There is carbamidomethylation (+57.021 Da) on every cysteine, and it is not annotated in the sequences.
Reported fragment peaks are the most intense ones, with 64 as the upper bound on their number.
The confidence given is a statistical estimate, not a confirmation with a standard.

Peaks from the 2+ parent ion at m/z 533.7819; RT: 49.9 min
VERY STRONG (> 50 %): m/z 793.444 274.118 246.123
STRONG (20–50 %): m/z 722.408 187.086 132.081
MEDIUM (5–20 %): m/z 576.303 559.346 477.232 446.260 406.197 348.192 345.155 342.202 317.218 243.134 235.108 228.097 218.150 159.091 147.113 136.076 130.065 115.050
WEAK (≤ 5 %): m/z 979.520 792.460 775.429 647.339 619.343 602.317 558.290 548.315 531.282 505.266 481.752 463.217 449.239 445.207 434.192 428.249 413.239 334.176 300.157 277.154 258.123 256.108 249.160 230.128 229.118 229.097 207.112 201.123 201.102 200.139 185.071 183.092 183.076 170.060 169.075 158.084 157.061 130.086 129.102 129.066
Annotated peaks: 147.113 [y_1 +K], 218.150 [y_2 +A], 317.218 [y_3 +V], 446.260 [y_4 +Q[+0.9840]], 559.346 [y_5 +L], 722.408 [y_6 +Y], 793.444 [y_7 +A], 979.520 [y_8 +W], 274.118 [b_2 +SW], 345.155 [b_3 +A], 129.102 [y_1-H2O], 130.086 [y_1-NH3], 200.139 [y_2-H2O], 201.123 [y_2-NH3], 428.249 [y_4-H2O], 481.752 [y_8-NH3 2+], 256.108 [b_2-H2O], 246.123 [a_2], 207.112 [AY-CO internal], 229.118 [Q[+0.9840]V internal], 230.128 [WA-CO internal], 235.108 [AY internal], 243.134 [LQ[+0.9840] internal], 249.160 [YL-CO internal], 258.123 [WA internal], 277.154 [YL internal], 300.157 [Q[+0.9840]VA internal], 342.202 [LQ[+0.9840]V internal], 348.192 [AYL internal], 406.197 [YLQ[+0.9840] internal], 413.239 [LQ[+0.9840]VA internal], 477.232 [AYLQ[+0.9840] internal], 505.266 [YLQ[+0.9840]V internal], 136.076 [imm(Y)], 159.091 [imm(W)]
Candidate peptides:
#1 SWAYLQ[+0.9840]VAK, probability 0.99
PTMs: deamidation on Q6
Monoisotopic mass: 1065.5495 Da
Mass error: -0.2 ppm
Share of listed intensity explained: 73%
Cleavages seen: 8 of 8
Residues the ladder does not order: none

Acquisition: The specimen is from Homo sapiens. The proteins had been digested by trypsin. Peptides were fragmented with HCD.